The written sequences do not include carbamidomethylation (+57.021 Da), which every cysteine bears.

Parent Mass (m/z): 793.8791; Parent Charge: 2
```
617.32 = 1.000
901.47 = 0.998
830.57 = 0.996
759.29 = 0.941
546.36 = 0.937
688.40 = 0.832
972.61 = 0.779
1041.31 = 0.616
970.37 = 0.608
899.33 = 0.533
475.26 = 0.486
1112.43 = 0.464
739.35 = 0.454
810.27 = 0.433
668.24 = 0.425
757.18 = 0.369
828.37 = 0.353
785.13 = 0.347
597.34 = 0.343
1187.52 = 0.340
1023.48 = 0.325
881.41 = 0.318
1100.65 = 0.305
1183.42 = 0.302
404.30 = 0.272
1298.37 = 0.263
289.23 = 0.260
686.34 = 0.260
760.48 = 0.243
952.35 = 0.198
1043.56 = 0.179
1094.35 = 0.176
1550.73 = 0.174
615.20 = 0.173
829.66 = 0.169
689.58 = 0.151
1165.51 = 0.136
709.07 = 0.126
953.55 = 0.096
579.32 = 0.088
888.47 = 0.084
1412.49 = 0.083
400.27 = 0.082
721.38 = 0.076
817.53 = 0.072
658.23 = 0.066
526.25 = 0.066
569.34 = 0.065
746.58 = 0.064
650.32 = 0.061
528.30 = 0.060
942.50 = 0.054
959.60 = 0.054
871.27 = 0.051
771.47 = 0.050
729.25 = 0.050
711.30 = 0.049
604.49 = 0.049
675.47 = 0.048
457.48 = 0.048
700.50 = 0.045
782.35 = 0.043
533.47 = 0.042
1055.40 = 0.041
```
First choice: GLGGDSGAAAAAAAAADGGR
Est. probability: 99%
Calculated mass: 1585.7445 Da | Precursor mass error: -0.5 ppm | Intensity explained: 90% | Backbone bonds with an ion: 15 of 19 | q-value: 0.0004
Explained peaks:
```
617.32 = 1.000 <y(7)>
901.47 = 0.998 <y(11)>
830.57 = 0.996 <y(10)>
759.29 = 0.941 <y(9)>
546.36 = 0.937 <y(6)>
688.40 = 0.832 <y(8)>
972.61 = 0.779 <y(12)>
1041.31 = 0.616 <b(14)>
970.37 = 0.608 <b(13)>
899.33 = 0.533 <b(12)>
475.26 = 0.486 <y(5)>
1112.43 = 0.464 <b(15)>
739.35 = 0.454 <b(10)-H2O>
810.27 = 0.433 <none>
668.24 = 0.425 <b(9)-H2O>
757.18 = 0.369 <b(10)>
828.37 = 0.353 <b(11)>
785.13 = 0.347 <parent-H2O++>
597.34 = 0.343 <b(8)-H2O>
1187.52 = 0.340 <y(15)>
1023.48 = 0.325 <b(14)-H2O>
881.41 = 0.318 <b(12)-H2O>
1100.65 = 0.305 <y(14)>
1183.42 = 0.302 <b(16)>
404.30 = 0.272 <y(4)>
1298.37 = 0.263 <b(17)>
289.23 = 0.260 <y(3)>
686.34 = 0.260 <b(9)>
760.48 = 0.243 <y(9) 13C>
952.35 = 0.198 <b(13)-H2O>
1043.56 = 0.179 <y(13)>
1094.35 = 0.176 <b(15)-H2O>
1550.73 = 0.174 <none>
615.20 = 0.173 <b(8)>
829.66 = 0.169 <none>
689.58 = 0.151 <y(8) 13C>
1165.51 = 0.136 <b(16)-H2O>
709.07 = 0.126 <y(18)++>
953.55 = 0.096 <b(13)-H2O 13C>
579.32 = 0.088 <none>
888.47 = 0.084 <none>
1412.49 = 0.083 <b(19)>
400.27 = 0.082 <b(5)>
721.38 = 0.076 <none>
817.53 = 0.072 <none>
658.23 = 0.066 <a(9)>
526.25 = 0.066 <b(7)-H2O>
569.34 = 0.065 <none>
746.58 = 0.064 <none>
650.32 = 0.061 <none>
528.30 = 0.060 <y(6)-H2O>
942.50 = 0.054 <a(13)>
959.60 = 0.054 <none>
871.27 = 0.051 <none>
771.47 = 0.050 <none>
729.25 = 0.050 <a(10)>
711.30 = 0.049 <none>
604.49 = 0.049 <none>
675.47 = 0.048 <none>
457.48 = 0.048 <none>
700.50 = 0.045 <none>
782.35 = 0.043 <none>
533.47 = 0.042 <none>
1055.40 = 0.041 <none>
```

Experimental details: Sampled organism(s): Trichonephila clavipes. Sample conditions: material: dragline silk. Digestion protease: trypsin. The experiment used LTQ Orbitrap as its mass spectrometer. Fragment m/z values are accurate only to about 0.5.